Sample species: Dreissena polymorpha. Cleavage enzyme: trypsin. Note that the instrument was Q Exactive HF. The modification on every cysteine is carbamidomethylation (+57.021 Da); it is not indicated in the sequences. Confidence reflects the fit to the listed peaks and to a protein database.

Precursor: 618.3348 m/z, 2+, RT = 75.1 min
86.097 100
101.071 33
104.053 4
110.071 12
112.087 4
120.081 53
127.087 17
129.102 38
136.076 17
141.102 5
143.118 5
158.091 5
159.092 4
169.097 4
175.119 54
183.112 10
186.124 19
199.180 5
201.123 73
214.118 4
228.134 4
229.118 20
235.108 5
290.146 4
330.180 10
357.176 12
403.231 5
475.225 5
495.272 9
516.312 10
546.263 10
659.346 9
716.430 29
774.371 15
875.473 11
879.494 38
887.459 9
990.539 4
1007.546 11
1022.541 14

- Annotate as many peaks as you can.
  y1 +R = 175.119, y2 +D = 290.146, y3 +L = 403.231, y4 +L = 516.312, y6 +VT = 716.430, y7 +Y = 879.494, y8 +Q = 1007.546, b2 +DL = 229.118, b3 +Q = 357.176, y1-NH3 = 158.091, y8-H2O^2 = 495.272, a2 = 201.123, L/I immonium = 86.097, Q immonium = 101.071, R-NH3 immonium = 112.087, Y immonium = 136.076

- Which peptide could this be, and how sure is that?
  * DLQYVTLLDR: 0.99

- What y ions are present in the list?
  y1, y2, y3, y4, y6, y7 and y8.